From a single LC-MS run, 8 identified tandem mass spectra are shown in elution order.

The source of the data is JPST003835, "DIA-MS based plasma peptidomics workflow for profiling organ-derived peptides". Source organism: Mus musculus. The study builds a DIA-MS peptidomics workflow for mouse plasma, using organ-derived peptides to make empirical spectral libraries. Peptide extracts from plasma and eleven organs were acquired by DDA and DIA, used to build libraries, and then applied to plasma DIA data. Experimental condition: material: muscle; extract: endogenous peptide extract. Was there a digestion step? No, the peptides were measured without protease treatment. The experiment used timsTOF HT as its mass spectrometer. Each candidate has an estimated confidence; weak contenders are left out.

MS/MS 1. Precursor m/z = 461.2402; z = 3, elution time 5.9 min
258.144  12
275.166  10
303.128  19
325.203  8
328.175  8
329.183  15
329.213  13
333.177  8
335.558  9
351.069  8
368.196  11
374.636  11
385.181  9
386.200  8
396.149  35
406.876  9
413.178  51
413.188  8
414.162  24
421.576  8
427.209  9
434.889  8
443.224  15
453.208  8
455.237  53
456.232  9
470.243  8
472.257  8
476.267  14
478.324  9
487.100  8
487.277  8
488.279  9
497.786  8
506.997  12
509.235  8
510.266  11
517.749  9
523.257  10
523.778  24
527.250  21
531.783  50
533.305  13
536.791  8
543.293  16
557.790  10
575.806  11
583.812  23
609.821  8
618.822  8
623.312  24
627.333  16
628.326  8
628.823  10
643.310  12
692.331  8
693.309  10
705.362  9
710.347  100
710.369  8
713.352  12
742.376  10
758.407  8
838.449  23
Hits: {"QSSQLKSYGQQK": "very strong"}
Modifications: none | Intensity explained: 55% | Protein: Svs2 protein (Semg1, Q3B802) | Organism: Mus musculus
Peak identities: y2-NH3 258.144, y2 275.166, b3 303.128, b6-NH3++ 328.175, SQL internal 329.183, y3-NH3 386.200, b4-H2O 413.178, b4-NH3 414.162, y4-NH3 443.224, prec-H2O+++ 455.237, y8++ 476.267, b5-NH3 527.250, y9-NH3++ 531.783, y10++ 583.812, y11-NH3++ 618.822, y5 623.312, y11++ 627.333, y6-H2O 692.331, y6-NH3 693.309, y6 710.347, b7-NH3 742.376, y7 838.449

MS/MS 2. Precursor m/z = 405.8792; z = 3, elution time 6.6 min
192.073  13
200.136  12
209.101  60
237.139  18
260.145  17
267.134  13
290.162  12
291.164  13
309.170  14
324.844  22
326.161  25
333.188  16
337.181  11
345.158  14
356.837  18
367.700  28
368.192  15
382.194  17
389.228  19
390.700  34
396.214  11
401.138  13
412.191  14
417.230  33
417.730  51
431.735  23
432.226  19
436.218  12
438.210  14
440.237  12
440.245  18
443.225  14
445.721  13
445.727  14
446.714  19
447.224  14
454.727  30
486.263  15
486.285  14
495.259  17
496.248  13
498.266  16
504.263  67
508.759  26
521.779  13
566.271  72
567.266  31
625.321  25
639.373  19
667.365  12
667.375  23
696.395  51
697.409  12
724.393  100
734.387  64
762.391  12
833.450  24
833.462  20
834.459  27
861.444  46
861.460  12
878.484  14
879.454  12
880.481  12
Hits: {"AHVWRPGAGHQ": "strong"}
Modifications: none | Intensity explained: 18% | Protein: Synaptopodin 2-like protein (Synpo2l, Q8BWB1) | Organism: Mus musculus
Peak identities: b2 209.101, b3-H2O 290.162, y10+++ 382.194, y4 412.191, y8++ 454.727, y9++ 504.263, y6 566.271

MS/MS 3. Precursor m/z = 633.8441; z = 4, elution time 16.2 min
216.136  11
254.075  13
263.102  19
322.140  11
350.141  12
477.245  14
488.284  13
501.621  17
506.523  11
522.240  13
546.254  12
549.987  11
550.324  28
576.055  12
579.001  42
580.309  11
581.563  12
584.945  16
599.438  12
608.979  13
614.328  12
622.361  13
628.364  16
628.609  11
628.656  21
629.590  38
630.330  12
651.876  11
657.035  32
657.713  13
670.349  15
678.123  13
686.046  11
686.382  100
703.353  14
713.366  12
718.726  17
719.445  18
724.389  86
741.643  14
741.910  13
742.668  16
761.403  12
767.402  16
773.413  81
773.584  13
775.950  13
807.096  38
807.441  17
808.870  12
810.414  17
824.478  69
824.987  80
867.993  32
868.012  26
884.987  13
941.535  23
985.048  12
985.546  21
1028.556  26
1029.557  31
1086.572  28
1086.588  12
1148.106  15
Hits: {"LTFDSSFSPNTGKKNAKIKTGYK": "strong"}
Modifications: none | Intensity explained: 46% | Protein: Non-selective voltage-gated ion channel VDAC1 (Vdac1, Q60932) | Organism: Mus musculus
Peak identities: SSF internal 322.140, b5-H2O 546.254, y15+++ 549.987, y16+++ 579.001, y21++++ 580.309, prec-NH3++++ 629.590, y18+++ 657.035, y19+++ 686.046, y20+++ 724.389, y21+++ 773.413, y14++ 775.950, y22+++ 807.096, y15++ 824.478, y15++ 13C 824.987, y16++ 867.993, y17++ 941.535, y18++ 985.048, y18++ 13C 985.546, y19++ 1028.556

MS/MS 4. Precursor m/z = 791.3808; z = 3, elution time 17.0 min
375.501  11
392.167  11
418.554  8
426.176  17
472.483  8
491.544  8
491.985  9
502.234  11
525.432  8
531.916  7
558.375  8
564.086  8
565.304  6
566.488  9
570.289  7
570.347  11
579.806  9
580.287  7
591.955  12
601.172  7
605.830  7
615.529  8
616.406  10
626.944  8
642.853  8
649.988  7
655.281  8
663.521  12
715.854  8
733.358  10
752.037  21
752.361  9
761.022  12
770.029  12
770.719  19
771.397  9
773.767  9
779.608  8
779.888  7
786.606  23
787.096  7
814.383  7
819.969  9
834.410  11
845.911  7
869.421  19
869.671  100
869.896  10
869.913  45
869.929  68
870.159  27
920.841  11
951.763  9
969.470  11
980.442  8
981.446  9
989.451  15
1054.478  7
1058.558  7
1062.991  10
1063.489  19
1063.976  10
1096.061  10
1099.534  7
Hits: {"SSGGHFGLKMRGSQAGGGMSSFKT": "strong"}
Modifications: none | Intensity explained: 15% | Protein: Seminal vesicle secretory protein 5 (Svs5, P30933) | Organism: Mus musculus
Peak identities: b5 426.176, b11++ 579.806, b14++ 715.854, y22+++ 733.358, b16++ 779.888, y8 814.383, b21-H2O++ 980.442, b21++ 989.451, b22-NH3++ 1054.478, b22++ 1062.991, b22++ 13C 1063.489, y22++ 1099.534

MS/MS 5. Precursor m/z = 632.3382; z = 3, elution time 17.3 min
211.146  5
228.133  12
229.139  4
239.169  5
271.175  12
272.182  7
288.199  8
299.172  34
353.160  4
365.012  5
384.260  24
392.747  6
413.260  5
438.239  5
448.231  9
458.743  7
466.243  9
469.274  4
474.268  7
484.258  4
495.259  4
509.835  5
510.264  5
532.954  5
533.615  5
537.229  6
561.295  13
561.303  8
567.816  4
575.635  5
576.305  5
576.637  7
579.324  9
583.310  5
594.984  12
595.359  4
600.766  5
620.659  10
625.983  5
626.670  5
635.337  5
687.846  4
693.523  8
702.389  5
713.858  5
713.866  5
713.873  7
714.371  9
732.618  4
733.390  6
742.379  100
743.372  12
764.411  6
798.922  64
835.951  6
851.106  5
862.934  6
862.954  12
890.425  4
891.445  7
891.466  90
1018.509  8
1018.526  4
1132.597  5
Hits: {"LGGAIGSAHLKEEASGELR": "very strong"}
Modifications: none | Intensity explained: 60% | Protein: Synemin (Synm, Q70IV5) | Organism: Mus musculus
Peak identities: b3 228.133, y2-NH3 271.175, y2 288.199, b4 299.172, GSAH internal 353.160, b6 469.274, y4 474.268, y5 561.295, b12++ 567.816, y17+++ 575.635, prec-NH3+++ 626.670, y13++ 713.866, y13++ 13C 714.371, y14++ 742.379, y7-H2O 743.372, b9 764.411, y15++ 798.922, y17++ 862.954, y8 890.425, y18++ 891.466, y9 1018.509

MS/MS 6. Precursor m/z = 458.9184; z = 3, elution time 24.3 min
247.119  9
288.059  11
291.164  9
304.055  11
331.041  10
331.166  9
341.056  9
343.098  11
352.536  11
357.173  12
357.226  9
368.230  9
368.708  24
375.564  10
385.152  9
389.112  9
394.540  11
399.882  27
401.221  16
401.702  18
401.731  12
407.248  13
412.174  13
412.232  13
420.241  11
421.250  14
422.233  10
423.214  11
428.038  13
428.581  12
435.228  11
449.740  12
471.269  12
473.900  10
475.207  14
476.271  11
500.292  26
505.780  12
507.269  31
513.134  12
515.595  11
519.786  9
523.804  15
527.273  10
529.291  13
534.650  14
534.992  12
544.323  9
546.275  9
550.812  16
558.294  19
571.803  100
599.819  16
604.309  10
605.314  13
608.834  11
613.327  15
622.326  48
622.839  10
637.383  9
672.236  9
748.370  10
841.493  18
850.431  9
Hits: {"RDKAKELWDTL": "strong"}
Modifications: none | Intensity explained: 23% | Protein: Troponin T, fast skeletal muscle (Tnnt3, Q9QZ47) | Organism: Mus musculus
Peak identities: b7++ 421.250, b4 471.269, b8-NH3++ 505.780, b9++ 571.803, b10-H2O++ 613.327, b10++ 622.326, b7 841.493

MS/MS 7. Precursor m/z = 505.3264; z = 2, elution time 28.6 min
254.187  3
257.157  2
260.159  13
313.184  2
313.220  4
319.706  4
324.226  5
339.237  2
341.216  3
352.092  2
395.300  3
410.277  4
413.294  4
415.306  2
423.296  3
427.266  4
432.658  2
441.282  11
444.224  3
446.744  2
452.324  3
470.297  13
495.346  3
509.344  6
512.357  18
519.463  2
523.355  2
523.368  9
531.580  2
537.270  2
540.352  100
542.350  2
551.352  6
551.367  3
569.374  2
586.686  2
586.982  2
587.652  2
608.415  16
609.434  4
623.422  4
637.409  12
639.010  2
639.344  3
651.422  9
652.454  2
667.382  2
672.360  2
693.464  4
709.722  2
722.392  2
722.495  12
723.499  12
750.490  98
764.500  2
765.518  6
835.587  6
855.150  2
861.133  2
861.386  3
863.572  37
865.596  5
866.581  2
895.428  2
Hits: {"KAIGAVPLIQ": "very strong"}
Modifications: none | Intensity explained: 64%
Peak identities: y2 260.159, b3 313.220, PLI internal 324.226, VPLI internal 423.296, b5 441.282, y4 470.297, a6 512.357, b6 540.352, y5 569.374, b7 637.409, a8 722.495, b8 750.490, b9 863.572

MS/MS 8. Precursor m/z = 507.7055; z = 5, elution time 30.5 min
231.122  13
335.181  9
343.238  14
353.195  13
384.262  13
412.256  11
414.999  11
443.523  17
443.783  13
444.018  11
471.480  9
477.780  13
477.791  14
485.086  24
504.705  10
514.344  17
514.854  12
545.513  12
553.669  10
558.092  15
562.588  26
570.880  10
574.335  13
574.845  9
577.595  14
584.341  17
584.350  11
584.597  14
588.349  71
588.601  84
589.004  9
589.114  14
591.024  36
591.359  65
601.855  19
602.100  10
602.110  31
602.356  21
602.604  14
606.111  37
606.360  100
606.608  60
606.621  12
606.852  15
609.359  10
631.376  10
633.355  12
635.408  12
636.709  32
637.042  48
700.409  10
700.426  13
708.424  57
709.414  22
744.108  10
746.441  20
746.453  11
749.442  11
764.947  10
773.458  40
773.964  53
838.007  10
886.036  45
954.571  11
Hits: {"LANLSKHPKFEEILTRLRLQK": "strong"}
Modifications: none | Intensity explained: 38% | Protein: Creatine kinase M-type (Ckm, P07310) | Organism: Mus musculus
Peak identities: SKH-H2O internal 335.181, SKH internal 353.195, a4 384.262, b4 412.256, y20^5 485.086, y8++ 514.344, y9++ 570.880, y14+++ 591.024, y14+++ 13C 591.359, b11++ 633.355, y10++ 635.408, y15+++ 636.709, y15+++ 13C 637.042, y17+++ 708.424, b7-H2O 746.441, y12-NH3++ 764.947, y12++ 773.458, y12++ 13C 773.964, y14++ 886.036, y15++ 954.571